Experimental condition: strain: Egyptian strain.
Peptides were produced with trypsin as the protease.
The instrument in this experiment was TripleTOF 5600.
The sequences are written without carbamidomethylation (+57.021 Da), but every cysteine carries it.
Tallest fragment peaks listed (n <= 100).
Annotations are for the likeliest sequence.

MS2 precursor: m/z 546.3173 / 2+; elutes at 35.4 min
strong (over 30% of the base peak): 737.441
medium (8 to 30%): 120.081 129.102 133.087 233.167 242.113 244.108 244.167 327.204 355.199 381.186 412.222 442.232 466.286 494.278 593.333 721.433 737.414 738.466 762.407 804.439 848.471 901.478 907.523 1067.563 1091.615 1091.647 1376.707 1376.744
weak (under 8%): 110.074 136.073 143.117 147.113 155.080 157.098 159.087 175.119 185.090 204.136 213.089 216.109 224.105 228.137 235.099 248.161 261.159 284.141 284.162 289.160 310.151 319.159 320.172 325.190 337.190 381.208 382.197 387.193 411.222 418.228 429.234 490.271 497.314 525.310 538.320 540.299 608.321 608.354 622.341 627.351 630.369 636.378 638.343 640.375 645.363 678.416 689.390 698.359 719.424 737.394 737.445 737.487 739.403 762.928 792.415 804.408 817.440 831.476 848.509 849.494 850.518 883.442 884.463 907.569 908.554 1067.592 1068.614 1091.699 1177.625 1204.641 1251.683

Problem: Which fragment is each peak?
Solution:
y1 +K 147.11
y2 +P 244.17
y5 +PWI 640.38
y6 +P 737.44
y7 +L 850.52
y8 +G 907.52
b2 +SP 185.09
b3 +G 242.11
b4 +L 355.20
b8 848.47
y1-H2O 129.10
y9-NH3²⁺ 494.28
b3-H2O 224.11
b4-H2O 337.19
a2 157.10
a4 327.20

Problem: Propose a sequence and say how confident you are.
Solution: SPGLPPWIPK
Estimated confidence: 98%

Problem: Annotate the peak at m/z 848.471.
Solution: The ion at m/z 848.471 is b8, corresponding to the first 8 residues (SPGLPPWI), charge 1+.

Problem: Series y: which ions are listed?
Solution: y1, y2, y5, y6, y7 and y8.

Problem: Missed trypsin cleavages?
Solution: No missed sites.